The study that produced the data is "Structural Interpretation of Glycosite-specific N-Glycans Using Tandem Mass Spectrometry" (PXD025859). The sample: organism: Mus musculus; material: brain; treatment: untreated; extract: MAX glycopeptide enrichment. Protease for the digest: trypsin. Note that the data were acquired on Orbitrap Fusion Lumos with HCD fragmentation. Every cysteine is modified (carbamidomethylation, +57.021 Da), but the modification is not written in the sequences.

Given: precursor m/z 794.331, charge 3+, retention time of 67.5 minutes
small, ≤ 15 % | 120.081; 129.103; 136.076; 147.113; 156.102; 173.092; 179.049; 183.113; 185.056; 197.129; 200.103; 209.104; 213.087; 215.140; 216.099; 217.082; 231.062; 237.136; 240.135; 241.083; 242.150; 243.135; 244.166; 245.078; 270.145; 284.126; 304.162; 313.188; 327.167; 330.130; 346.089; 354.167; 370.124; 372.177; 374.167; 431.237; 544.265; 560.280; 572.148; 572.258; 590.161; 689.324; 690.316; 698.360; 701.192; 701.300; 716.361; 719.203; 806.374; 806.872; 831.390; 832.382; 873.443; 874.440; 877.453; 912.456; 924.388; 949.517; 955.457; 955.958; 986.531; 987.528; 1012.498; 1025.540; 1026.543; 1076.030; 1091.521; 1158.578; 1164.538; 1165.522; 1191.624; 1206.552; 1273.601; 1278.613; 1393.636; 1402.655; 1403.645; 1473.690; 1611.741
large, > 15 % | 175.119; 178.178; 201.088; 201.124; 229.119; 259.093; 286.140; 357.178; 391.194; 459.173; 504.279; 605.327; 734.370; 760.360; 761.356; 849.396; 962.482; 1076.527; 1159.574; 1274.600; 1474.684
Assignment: AEEELEEDDDDELDETLSER (confidence 0.99)
Mods: none | Formula: C94H145N23O49 | Matched intensity: 32% | Cleavages seen: 15 of 19 | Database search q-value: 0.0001 | Protein's organism: Mus musculus | Measured neutral mass: 2379.971 Da
Identified fragments:
  849.396 y(7)
  605.327 y(5)
  734.370 y(6)
  391.194 y(3)
  962.482 y(8)
  175.119 y(1)
  201.088 b(2)
  504.279 y(4)
  459.173 b(4)
  330.130 b(3)
  173.092 a(2)
  372.177 internal EEL
  572.258 b(5)
  831.390 y(7)-H2O
  304.162 y(2)
  716.361 y(6)-H2O
  701.300 b(6)
  1091.521 y(9)
  354.167 internal EEL-H2O
  374.167 y(3)-NH3
  544.265 a(5)
  346.089 internal DDD
  1206.552 y(10)